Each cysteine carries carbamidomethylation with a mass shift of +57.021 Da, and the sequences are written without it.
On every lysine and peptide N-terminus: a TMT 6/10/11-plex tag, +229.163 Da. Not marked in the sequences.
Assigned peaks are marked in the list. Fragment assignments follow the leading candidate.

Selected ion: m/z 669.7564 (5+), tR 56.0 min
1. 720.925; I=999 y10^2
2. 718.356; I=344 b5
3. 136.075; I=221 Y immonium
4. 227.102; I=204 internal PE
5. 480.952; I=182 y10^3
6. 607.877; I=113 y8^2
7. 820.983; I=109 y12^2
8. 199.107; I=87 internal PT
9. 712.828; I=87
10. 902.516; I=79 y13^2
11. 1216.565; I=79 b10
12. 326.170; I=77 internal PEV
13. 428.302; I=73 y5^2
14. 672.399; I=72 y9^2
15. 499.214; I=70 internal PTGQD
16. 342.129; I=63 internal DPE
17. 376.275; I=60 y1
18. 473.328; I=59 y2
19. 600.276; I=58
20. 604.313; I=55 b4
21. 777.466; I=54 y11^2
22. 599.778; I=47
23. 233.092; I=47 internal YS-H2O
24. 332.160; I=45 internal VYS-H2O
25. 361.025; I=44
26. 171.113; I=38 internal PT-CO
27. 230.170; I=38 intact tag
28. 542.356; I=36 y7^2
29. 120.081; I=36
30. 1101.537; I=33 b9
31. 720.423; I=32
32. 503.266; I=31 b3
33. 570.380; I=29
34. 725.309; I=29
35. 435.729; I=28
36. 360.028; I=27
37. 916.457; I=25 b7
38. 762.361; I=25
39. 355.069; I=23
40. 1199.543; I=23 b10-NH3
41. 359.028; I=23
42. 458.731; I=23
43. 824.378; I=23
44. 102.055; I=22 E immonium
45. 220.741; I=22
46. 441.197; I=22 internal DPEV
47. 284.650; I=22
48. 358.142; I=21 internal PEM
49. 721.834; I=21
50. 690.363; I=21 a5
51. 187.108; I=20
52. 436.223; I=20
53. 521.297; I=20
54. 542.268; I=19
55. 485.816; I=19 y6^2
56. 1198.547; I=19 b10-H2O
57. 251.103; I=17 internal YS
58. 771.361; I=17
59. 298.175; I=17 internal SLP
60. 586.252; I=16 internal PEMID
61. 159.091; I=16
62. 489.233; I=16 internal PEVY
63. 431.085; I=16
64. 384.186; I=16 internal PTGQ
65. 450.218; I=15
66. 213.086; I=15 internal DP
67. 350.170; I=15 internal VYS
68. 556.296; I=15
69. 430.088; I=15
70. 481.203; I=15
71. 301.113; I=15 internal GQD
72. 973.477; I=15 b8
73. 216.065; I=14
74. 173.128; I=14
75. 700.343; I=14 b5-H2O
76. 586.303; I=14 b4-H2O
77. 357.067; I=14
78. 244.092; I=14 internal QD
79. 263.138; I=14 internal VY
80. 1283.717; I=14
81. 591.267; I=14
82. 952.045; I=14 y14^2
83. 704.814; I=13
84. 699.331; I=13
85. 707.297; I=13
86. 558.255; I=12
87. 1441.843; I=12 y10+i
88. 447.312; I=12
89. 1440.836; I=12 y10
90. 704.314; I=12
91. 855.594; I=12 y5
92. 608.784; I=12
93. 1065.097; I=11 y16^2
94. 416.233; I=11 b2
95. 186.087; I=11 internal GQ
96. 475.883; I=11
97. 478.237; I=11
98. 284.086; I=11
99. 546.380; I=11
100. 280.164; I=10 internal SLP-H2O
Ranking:
  EGSTNPTGQDPEVYSLPEMIDILRPK [high]
Modified residues: only the fixed ones
Formula: C141[13C]8H240N34[15N]2O48S
Calculated monoisotopic mass: 3343.7376 Da
Precursor mass error: +2.4 ppm
Intensity explained: 79%
Observed mass: 3343.746 Da

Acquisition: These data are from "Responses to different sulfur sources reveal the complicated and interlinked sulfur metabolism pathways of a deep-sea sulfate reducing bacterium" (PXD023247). Sample: Oceanidesulfovibrio marinus. Experimental condition: run type: fraction series; strain: CS1; material: cells. Proteolysis was carried out with trypsin. Fragmentation was carried out by HCD, with Q Exactive Plus as the instrument.